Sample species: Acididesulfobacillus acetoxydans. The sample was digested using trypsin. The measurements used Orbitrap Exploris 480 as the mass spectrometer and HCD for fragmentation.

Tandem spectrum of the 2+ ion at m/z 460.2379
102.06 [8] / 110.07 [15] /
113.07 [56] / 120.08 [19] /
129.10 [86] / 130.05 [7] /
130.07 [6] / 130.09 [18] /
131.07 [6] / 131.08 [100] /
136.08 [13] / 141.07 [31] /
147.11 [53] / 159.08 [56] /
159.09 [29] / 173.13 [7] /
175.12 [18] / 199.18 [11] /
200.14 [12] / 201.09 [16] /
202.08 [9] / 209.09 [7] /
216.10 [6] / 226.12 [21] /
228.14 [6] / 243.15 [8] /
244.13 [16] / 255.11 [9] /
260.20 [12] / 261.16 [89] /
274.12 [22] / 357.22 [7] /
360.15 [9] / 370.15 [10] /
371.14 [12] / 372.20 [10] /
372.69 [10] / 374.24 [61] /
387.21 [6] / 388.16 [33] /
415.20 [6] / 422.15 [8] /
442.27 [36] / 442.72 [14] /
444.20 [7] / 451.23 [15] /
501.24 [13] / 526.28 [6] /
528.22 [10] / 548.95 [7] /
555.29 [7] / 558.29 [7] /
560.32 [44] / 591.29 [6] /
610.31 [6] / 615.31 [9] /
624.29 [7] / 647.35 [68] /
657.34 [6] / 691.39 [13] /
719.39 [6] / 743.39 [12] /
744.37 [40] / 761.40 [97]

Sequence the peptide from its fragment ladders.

Precursor: m/z 460.2379; charge: 2+; neutral mass: 918.461 Da.

y series read C-terminus first; origin at water plus a proton (19.018):
y1 147.11: +128.09 = K
y2 261.16: +114.05 = N
y3 374.24: +113.08 = L/I
y4 560.32: +186.08 = W
y5 647.35: +87.03 = S
y6 761.40: +114.05 = N
Gap from the last y ion to MH+: 158.07 = a mass that would fit A + S, or G + T

Beginning at a proton (1.007), read the b ions from the N-terminus:
b2 159.08: +158.07 = a mass that would fit A + S, or G + T
b4 360.15: +201.07 = a mass that would fit N + S

Result: {158.07}NSWLNK, incomplete where a mass is shown. Read L as L or I.

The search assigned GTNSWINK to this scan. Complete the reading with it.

GT accounts for the 158.07 gap (calc. 158.069).
Whole peptide: calculated 918.456 Da, measured 918.461.

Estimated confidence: 0.99
Ions assigned:
131.08 a2
761.40 y6
261.16 y2
129.10 y1-H2O
647.35 y5
374.24 y3
159.08 b2
147.11 y1
560.32 y4
744.37 y6-NH3
388.16 internal NSW
141.07 b2-H2O
159.09 W immonium
274.12 internal SW
130.09 y1-NH3
244.13 y2-NH3
451.23 parent-H2O(2+)
743.39 y6-H2O
200.14 internal IN-CO
528.22 b5-H2O
370.15 internal NSW-H2O
372.20 y6-H2O(2+)
372.69 y6-NH3(2+)
255.11 b3-H2O
202.08 internal NS
360.15 b4
243.15 y2-H2O
357.22 y3-NH3
228.14 internal IN
216.10 internal TN
387.21 internal SWI